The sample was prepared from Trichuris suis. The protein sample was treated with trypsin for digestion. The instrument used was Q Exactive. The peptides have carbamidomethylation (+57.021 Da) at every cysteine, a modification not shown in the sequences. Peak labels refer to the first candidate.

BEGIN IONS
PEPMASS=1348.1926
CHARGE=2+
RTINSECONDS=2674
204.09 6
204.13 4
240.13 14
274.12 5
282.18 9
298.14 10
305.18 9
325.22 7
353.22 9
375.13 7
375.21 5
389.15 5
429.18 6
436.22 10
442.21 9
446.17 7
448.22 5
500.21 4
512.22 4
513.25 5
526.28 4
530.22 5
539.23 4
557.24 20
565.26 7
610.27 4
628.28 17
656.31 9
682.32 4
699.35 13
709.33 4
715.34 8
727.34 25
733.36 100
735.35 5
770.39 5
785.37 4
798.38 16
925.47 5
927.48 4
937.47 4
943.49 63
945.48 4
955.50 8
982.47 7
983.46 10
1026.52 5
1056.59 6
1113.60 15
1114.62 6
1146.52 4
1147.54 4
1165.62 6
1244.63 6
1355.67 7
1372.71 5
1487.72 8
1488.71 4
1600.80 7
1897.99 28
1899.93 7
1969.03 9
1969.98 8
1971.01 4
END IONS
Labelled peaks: [(733.36, "y7"), (943.49, "y9"), (1897.99, "y18"), (727.34, "b7"), (557.24, "PALCD internal"), (628.28, "b6"), (798.38, "b8"), (1113.60, "y11"), (240.13, "b3"), (699.35, "a7"), (298.14, "PAE internal"), (436.22, "y4"), (442.21, "PALC internal"), (282.18, "PAL internal"), (656.31, "PALCDV internal"), (305.18, "y3"), (1969.03, "y19"), (353.22, "b4"), (715.34, "y7-H2O"), (1487.72, "y14"), (1600.80, "y15"), (446.17, "CDVA internal"), (325.22, "a4"), (1355.67, "y13-NH3"), (565.26, "y5"), (375.13, "CDV internal"), (1244.63, "y12"), (429.18, "PAEM internal"), (274.12, "LC internal"), (770.39, "a8"), (513.25, "b5"), (389.15, "LCD internal"), (709.33, "b7-H2O"), (610.27, "b6-H2O"), (526.28, "PTVLD internal"), (204.13, "y2")]
Match: APALCDVAPTVLDQMGLPIPAEMTGK
Reliability: highly likely
Modifications: only the fixed ones | Formula: C117H195N29O37S3 | Calculated monoisotopic mass: 2694.3431 Da | Order not fixed by the main ion series: A1-A3, P9-V11, D13-Q14, G16-L17, P18-I19, P20-A21, G25-K26